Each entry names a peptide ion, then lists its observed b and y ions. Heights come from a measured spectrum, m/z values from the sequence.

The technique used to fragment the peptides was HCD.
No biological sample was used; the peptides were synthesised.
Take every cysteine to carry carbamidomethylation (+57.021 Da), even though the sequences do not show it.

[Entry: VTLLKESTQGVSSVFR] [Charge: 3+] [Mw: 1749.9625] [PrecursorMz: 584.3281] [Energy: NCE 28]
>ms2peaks
175.119	103 y1,
201.123	477 b2,
298.164	52 y5++,
314.207	46 b3,
322.187	67 y2,
347.698	20 y6++,
376.208	24 y7++,
421.256	84 y3,
427.292	48 b4,
440.238	72 y8++,
500.787	36 b9++,
508.288	262 y4,
529.298	99 b10++,
534.278	25 y10++,
595.320	1000 y5,
662.846	339 y12++,
694.388	95 y6,
719.388	329 y13++,
751.410	582 y7,
775.930	682 y14++,
826.454	315 y15++,
872.509	41 b8,
879.468	75 y8,
1000.567	45 b9,
1057.589	158 b10,
1067.548	36 y10,
1196.591	38 y11
//

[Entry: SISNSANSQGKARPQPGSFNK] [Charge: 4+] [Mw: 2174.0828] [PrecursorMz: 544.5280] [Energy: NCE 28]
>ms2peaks
147.113	22 y1,
201.123	120 b2,
261.156	4 y2,
288.155	16 b3,
325.169	5 y6++,
437.725	11 y8++,
539.281	42 y15+++,
551.294	14 y10++,
562.961	44 y16+++,
591.971	86 y17+++,
629.986	80 y18+++,
643.852	19 y12++,
649.330	33 y6,
658.996	1000 y19+++,
707.881	7 y13++,
751.397	15 y14++,
808.419	29 y15++,
843.937	23 y16++,
887.453	28 y17++
//

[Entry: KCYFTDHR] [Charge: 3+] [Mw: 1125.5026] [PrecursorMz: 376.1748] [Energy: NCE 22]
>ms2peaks
156.593	251 y2++,
175.119	259 y1,
214.106	123 y3++,
264.630	201 y4++,
289.133	46 b2,
312.178	1000 y2,
338.164	95 y5++,
350.660	97 b5++,
419.696	100 y6++,
427.205	609 y3,
452.196	312 b3,
499.711	591 y7++,
528.253	481 y4,
599.265	257 b4,
675.321	248 y5,
700.312	47 b5,
815.339	57 b6
//

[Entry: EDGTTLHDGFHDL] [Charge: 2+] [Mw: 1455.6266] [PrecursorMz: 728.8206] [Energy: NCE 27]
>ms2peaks
132.102	116 y1,
245.077	182 b2,
247.129	198 y2,
384.188	628 y3,
403.146	112 b4,
420.685	139 y7++,
527.751	173 y9++,
588.278	259 y5,
605.760	439 b11++,
606.786	831 y11++,
663.273	961 b12++,
664.299	260 y12++,
703.305	376 y6,
754.337	177 b7,
840.363	1000 y7,
869.364	169 b8,
953.448	315 y8,
1054.495	291 y9,
1073.453	272 b10,
1212.564	149 y11
//

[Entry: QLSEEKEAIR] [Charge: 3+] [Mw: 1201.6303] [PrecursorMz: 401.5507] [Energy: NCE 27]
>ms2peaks
175.119	159 y1,
180.124	5 y3++,
242.150	19 b2,
244.645	1 y4++,
288.203	95 y2,
308.692	106 y5++,
329.182	7 b3,
359.240	351 y3,
373.214	199 y6++,
437.735	79 y7++,
458.225	10 b4,
481.251	1000 y8++,
488.283	526 y4,
537.793	98 y9++,
616.378	128 y5,
745.420	100 y6,
874.463	10 y7,
961.495	9 y8
//

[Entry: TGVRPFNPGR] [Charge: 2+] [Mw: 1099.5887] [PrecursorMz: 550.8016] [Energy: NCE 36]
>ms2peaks
159.076	112 b2,
175.119	452 y1,
258.145	59 b3,
329.193	190 y3,
344.182	78 y6++,
386.709	57 b7++,
414.246	275 b4,
422.233	28 y7++,
443.236	90 y4,
471.767	33 y8++,
500.278	26 y9++,
590.305	62 y5,
658.367	67 b6,
687.357	1000 y6,
772.410	481 b7,
926.484	233 b9
//

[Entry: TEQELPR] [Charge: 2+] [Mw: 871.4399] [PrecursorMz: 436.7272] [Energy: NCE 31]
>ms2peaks
175.119	103 y1,
231.098	332 b2,
272.172	443 y2,
321.682	50 y5++,
359.156	32 b3,
385.256	230 y3,
488.199	26 b4,
514.298	375 y4,
642.357	1000 y5,
771.400	86 y6
//

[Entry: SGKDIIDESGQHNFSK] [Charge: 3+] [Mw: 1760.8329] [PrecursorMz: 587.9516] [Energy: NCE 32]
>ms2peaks
145.061	190 b2,
147.113	641 y1,
234.145	472 y2,
273.156	315 b3,
316.661	268 y5++,
365.193	183 b7++,
381.213	277 y3,
388.183	844 b4,
409.201	262 y7++,
429.714	72 b8++,
452.717	676 y8++,
495.256	476 y4,
501.267	1000 b5,
517.239	502 y9++,
574.752	645 y10++,
614.351	351 b6,
631.294	932 y11++,
632.315	834 y5,
634.299	192 b12++,
687.836	336 y12++,
691.321	231 b13++,
729.378	548 b7,
745.350	979 y13++,
760.374	151 y6,
764.855	153 b14++,
808.371	118 b15++,
809.397	114 y14++,
817.395	561 y7,
858.420	230 b8,
904.427	375 y8,
1033.470	172 y9,
1148.497	286 y10,
1261.581	91 y11
//

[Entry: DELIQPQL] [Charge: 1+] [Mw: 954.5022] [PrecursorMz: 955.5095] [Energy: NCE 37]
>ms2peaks
132.102	13 y1,
245.077	1000 b2,
260.160	101 y2,
357.213	234 y3,
358.161	330 b3,
471.245	13 b4
//

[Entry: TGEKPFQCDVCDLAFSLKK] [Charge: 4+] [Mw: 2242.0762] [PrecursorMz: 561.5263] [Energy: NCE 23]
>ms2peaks
130.102	14 y3+++,
147.113	71 y1,
159.076	221 b2,
275.208	34 y2,
288.119	53 b3,
311.700	75 y5++,
330.671	32 b6++,
347.218	52 y6++,
394.218	34 y10+++,
394.701	278 b7++,
403.760	89 y7++,
474.716	83 b8++,
475.324	121 y4,
485.904	132 y12+++,
528.590	67 y13+++,
532.229	126 b9++,
541.289	193 y9++,
581.763	81 b10++,
590.823	193 y10++,
609.964	61 y15+++,
622.392	206 y5,
648.337	334 y11++,
652.662	196 y16+++,
660.335	79 b6,
695.676	623 y17+++,
714.683	1000 y18+++,
719.292	294 b12++,
728.352	864 y12++,
775.834	41 b13++,
788.394	83 b7,
914.442	76 y15++,
921.540	29 y8,
1081.571	40 y9
//

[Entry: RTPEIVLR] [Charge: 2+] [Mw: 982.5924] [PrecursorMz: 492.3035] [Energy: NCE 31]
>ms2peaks
175.119	1000 y1,
258.156	112 b2,
288.203	61 y2,
299.171	22 b5++,
348.706	37 b6++,
363.729	174 y6++,
387.271	45 y3,
405.248	26 b7++,
414.253	28 y7++,
500.355	333 y4,
597.336	309 b5,
629.398	50 y5,
696.404	447 b6,
726.451	567 y6,
809.488	409 b7,
827.499	385 y7
//

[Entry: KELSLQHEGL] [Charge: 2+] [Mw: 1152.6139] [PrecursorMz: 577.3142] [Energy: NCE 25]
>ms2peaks
132.102	59 y1,
189.123	37 y2,
258.145	76 b2,
318.166	102 y3,
371.229	160 b3,
418.735	175 b7++,
448.745	5 y8++,
455.225	302 y4,
458.261	47 b4,
483.256	1000 b8++,
511.767	388 b9++,
571.345	99 b5,
583.283	141 y5,
696.367	86 y6,
699.404	143 b6,
783.400	222 y7,
836.462	218 b7,
896.484	325 y8,
965.505	18 b8,
1022.527	7 b9,
1025.526	264 y9
//

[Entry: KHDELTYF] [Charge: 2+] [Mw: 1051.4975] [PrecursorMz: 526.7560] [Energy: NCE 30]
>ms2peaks
166.086	1000 y1,
266.161	101 b2,
312.161	14 b5++,
329.150	637 y2,
362.685	123 b6++,
381.188	61 b3,
444.217	173 b7++,
510.231	65 b4,
623.315	205 b5,
672.324	5 y5,
724.362	667 b6,
887.426	404 b7,
924.410	8 y7
//

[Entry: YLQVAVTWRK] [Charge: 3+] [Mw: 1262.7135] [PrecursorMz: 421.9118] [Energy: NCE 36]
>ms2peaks
147.113	61 y1,
277.155	157 b2,
295.674	86 y4++,
303.214	92 y2,
345.208	39 y5++,
380.727	51 y6++,
405.213	162 b3,
430.261	20 y7++,
489.293	281 y3,
504.282	42 b4,
590.341	1000 y4,
689.409	420 y5,
760.446	875 y6,
859.515	369 y7,
987.573	18 y8
//